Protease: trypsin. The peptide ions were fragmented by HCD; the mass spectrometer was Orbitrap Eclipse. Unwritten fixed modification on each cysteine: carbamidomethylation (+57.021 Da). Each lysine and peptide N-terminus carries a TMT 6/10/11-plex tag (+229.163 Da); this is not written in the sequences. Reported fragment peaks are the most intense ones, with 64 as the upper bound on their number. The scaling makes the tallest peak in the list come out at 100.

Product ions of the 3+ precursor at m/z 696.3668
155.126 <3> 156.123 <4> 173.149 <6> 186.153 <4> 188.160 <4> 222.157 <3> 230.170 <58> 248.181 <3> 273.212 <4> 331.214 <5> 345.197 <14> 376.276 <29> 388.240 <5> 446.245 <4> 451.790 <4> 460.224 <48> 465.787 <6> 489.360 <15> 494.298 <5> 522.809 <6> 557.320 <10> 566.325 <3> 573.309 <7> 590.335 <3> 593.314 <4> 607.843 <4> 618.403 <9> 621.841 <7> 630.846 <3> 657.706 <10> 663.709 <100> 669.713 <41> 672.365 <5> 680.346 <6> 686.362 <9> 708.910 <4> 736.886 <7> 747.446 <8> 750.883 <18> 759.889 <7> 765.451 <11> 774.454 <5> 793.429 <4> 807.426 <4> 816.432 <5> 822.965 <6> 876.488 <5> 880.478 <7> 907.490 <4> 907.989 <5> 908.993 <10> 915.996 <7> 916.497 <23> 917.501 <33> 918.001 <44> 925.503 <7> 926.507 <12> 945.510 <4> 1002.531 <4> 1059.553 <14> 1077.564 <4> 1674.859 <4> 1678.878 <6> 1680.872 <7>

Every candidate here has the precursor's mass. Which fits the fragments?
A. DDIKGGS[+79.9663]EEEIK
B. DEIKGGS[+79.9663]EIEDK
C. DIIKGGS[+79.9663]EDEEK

Answer A: DDIKGGS[+79.9663]EEEIK. b and y ions matched to peaks: 11 for A, 4 for B and 2 for C.

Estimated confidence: 99%
Peaks accounted for: cleaved tag = 230.170; b1 = 345.197; y1 = 376.276; b2 = 460.224; b4²⁺ = 465.787; y2 = 489.360; b5²⁺ = 494.298; b6²⁺ = 522.809; b7-H3PO4²⁺ = 557.320; b3 = 573.309; y3 = 618.403; b8-H3PO4²⁺ = 621.841; precursor-H3PO4³⁺ = 663.709; b9-H3PO4²⁺ = 686.362; y9-H3PO4²⁺ = 708.910; y4 = 747.446; b10-H3PO4²⁺ = 750.883; y10-H3PO4²⁺ = 765.451; b11-H3PO4²⁺ = 807.426; y11-H3PO4²⁺ = 822.965; y5 = 876.488; y6-H3PO4 = 945.510; y7-H3PO4 = 1002.531; y8-H3PO4 = 1059.553